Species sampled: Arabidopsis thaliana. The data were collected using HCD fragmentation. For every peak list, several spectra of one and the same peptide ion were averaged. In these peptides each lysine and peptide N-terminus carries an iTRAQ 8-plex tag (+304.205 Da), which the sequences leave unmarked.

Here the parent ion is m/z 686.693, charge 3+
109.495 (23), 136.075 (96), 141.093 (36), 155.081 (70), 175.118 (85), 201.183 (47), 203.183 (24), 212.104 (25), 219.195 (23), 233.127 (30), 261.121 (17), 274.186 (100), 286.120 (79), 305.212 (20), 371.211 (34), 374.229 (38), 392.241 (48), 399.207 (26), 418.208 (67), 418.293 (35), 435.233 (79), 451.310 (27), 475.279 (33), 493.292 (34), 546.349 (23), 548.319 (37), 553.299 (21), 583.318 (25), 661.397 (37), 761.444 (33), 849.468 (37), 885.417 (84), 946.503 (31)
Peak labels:
  136.075 imm Y
  175.118 y1
  885.417 b5
  286.120 internal PGM
  435.233 y3
  155.081 internal PG
  418.208 y3-NH3
  392.241 b1
  849.468 y7
  548.319 y4
  661.397 y5
  493.292 b2
  475.279 b2-H2O
  946.503 y8
  233.127 internal PY-CO
  399.207 internal PGMI
  212.104 internal NP
  305.212 tag ion
  261.121 internal PY
Putative peptide: STYNDINPGMIIPYR
Conf.: 99%
Modifications: only the fixed ones; Calculated monoisotopic mass: 2057.0559 Da; Explained intensity: 66%